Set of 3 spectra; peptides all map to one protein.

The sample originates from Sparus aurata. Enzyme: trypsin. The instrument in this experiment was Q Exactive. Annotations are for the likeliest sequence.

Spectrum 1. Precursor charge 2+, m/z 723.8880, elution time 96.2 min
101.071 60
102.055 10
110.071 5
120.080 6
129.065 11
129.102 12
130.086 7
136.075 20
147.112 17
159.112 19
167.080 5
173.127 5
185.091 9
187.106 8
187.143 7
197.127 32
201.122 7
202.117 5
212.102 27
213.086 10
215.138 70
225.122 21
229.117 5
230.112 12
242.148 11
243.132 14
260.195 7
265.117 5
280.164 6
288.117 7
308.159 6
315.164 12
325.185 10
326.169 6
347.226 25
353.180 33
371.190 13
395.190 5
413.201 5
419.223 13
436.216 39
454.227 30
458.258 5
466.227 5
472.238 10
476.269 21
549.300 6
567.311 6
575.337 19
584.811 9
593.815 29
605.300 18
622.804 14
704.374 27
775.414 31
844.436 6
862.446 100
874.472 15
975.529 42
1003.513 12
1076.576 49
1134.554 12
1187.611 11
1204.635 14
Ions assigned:
* 101.07 = immonium Q
* 102.06 = a1
* 129.10 = y1-H2O
* 130.09 = y1-NH3
* 147.11 = y1
* 173.13 = int(LS-CO)
* 201.12 = int(LS)
* 202.12 = int(QT-CO)
* 212.10 = int(QT-H2O)
* 215.14 = a2
* 225.12 = b2-H2O
* 229.12 = int(EV)
* 230.11 = int(QT)
* 242.15 = int(IQ)
* 243.13 = b2
* 260.20 = y2
* 288.12 = int(SAE)
* 347.23 = y3
* 353.18 = b3-H2O
* 371.19 = b3
* 454.23 = b4-H2O
* 458.26 = y4-H2O
* 472.24 = b4
* 476.27 = y4
* 567.31 = b5-H2O
* 575.34 = y5
* 593.82 = y11-H2O++
* 704.37 = y6
* 775.41 = y7
* 844.44 = y8-H2O
* 862.45 = y8
* 975.53 = y9
* 1076.58 = y10
* 1187.61 = y11-NH3
* 1204.64 = y11
Best hit: EIQTLSAEVESLK, 99%
Probable co-eluting peptide: SVQMEGLVWGQSK, charge 2, m/z 724.86; its peaks: b2 187.11, b3 315.16, y4 419.22, y5 605.30, y8 874.47, y9 1003.51, y10 1134.55

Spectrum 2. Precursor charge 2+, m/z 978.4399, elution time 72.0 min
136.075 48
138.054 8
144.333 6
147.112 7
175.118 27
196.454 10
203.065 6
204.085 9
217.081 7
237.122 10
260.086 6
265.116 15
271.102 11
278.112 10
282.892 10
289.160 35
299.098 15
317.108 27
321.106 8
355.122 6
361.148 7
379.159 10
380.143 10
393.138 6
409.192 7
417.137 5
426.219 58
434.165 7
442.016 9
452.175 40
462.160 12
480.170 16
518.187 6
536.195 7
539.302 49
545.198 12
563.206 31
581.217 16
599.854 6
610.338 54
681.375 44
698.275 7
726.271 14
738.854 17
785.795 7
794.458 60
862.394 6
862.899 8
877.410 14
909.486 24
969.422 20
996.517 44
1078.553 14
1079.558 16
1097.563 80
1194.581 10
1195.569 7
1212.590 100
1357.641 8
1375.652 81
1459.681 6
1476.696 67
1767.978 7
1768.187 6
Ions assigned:
* 136.08 = immonium Y
* 175.12 = y1
* 203.07 = b2
* 217.08 = int(DT)
* 237.12 = int(YT-CO)
* 260.09 = b3
* 265.12 = int(YT)
* 278.11 = int(GGY)
* 289.16 = y2
* 299.10 = b4-H2O
* 317.11 = b4
* 379.16 = int(GGYT)
* 380.14 = int(TYD)
* 393.14 = int(DGGY)
* 409.19 = y3-NH3
* 426.22 = y3
* 452.18 = a5
* 462.16 = b5-H2O
* 480.17 = b5
* 539.30 = y4
* 563.21 = b6-H2O
* 581.22 = b6
* 610.34 = y5
* 681.38 = y6
* 726.27 = b7-H2O
* 738.85 = y13++
* 794.46 = y7
* 877.41 = y16++
* 909.49 = y8
* 969.42 = precursor-H2O++
* 996.52 = y9
* 1079.56 = y10-H2O
* 1097.56 = y10
* 1194.58 = y11-H2O
* 1195.57 = y11-NH3
* 1212.59 = y11
* 1357.64 = y12-H2O
* 1375.65 = y12
* 1459.68 = y13-NH3
* 1476.70 = y13
Best hit: SDGGYTYDTSDLAALHNR, 99%

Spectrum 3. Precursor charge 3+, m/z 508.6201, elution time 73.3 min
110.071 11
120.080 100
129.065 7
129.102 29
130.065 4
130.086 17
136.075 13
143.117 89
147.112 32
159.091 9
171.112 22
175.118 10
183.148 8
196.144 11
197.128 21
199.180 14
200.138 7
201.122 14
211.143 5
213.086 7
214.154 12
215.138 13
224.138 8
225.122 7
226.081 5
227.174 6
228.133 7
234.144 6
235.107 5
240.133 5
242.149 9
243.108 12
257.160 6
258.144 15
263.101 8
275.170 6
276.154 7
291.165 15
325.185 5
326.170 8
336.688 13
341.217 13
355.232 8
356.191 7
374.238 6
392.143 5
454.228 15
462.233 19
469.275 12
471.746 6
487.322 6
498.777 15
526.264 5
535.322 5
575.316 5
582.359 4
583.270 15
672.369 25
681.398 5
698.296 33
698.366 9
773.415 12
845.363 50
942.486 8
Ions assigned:
* 129.10 = y1-H2O
* 130.09 = y1-NH3
* 147.11 = y1
* 199.18 = a2
* 227.17 = b2
* 257.16 = y2-H2O
* 258.14 = y2-NH3
* 275.17 = y2
* 355.23 = b3
* 374.24 = y3
* 469.28 = b4
* 471.75 = y8++
* 487.32 = y4
* 582.36 = b5
* 942.49 = y8
Best hit: IIQNLPDNELVQK, 99%
Probable co-eluting peptide: QLTPIWEK, charge 2, m/z 507.78; its peaks: b2 242.15, y2 276.15, y3 462.23, y4 575.32, y5 672.37, y6 773.42

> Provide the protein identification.
Arginine--tRNA ligase, cytoplasmic (RARS1, A0A671U902).

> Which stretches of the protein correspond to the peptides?
EIQTLSAEVESLK (26-38), IIQNLPDNELVQK (149-161), SDGGYTYDTSDLAALHNR (386-403).

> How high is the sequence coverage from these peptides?
Of 668 residues, they cover 44 (7%).